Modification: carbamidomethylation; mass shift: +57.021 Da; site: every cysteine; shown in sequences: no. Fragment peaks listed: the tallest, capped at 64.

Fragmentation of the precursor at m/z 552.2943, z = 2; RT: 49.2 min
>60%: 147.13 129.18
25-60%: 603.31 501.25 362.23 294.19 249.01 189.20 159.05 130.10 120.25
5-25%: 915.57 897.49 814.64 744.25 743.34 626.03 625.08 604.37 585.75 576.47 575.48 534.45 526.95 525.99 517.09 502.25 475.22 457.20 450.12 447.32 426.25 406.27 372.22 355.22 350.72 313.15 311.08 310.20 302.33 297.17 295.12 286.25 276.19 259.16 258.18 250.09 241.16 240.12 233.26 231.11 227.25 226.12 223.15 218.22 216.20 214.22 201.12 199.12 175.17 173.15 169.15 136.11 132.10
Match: RKTDQAQEK [0.98]
Molecular formula: C44H78N16O17; Calculated monoisotopic mass: 1102.5731 Da; Explained intensity: 32%; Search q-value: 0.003; Protein match: Cardiac-enriched FHL2-interacting protein (CEFIP, Q711Q0); Order not shown by the fragments: R1-D4, A6-Q7
Peaks accounted for:
  129.18 a(1)
  147.13 y(1)
  258.18 y(2)-H2O
  276.19 y(2)
  302.33 y(5)++
  457.20 y(4)-H2O
  475.22 y(4)
  501.25 b(4)
  502.25 b(4) 13C
  603.31 y(5)
  604.37 y(5) 13C

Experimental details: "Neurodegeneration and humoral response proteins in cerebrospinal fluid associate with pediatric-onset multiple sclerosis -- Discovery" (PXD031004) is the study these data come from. The sample comes from Homo sapiens. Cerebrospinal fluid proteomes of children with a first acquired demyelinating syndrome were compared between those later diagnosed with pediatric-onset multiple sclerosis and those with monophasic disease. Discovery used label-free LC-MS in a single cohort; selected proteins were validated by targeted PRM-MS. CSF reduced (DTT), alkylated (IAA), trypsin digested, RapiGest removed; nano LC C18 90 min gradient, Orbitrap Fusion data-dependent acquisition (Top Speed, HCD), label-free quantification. The digesting enzyme was trypsin. Instrument for these spectra: Orbitrap Fusion. Expect fragment mass errors of up to 0.5 m/z.